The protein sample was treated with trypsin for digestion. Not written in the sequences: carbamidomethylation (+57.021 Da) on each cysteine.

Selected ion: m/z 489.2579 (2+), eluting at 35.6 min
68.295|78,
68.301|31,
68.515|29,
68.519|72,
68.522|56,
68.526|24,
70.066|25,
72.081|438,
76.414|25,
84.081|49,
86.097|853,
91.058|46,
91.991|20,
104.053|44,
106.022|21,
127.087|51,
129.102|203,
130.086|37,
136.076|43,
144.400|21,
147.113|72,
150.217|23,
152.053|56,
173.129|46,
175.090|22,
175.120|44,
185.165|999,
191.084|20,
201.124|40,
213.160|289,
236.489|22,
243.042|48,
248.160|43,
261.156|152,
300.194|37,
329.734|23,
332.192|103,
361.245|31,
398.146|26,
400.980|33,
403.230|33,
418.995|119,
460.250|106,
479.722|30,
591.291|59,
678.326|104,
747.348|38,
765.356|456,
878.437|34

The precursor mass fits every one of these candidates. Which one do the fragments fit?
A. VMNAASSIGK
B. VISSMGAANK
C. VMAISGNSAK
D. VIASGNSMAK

Chosen: B (VISSMGAANK).

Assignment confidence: confident
Annotated peaks:
185.17	a2
86.10	Imm-L/I
765.36	y8
72.08	Imm-V
213.16	b2
129.10	y1-H2O
261.16	y2
460.25	y5
678.33	y7
332.19	y3
147.11	y1
591.29	y6
84.08	Imm-K-NH3
173.13	int(IS-CO)
104.05	Imm-M
201.12	int(IS)
747.35	y8-H2O
300.19	b3
130.09	y1-NH3
878.44	y9
403.23	y4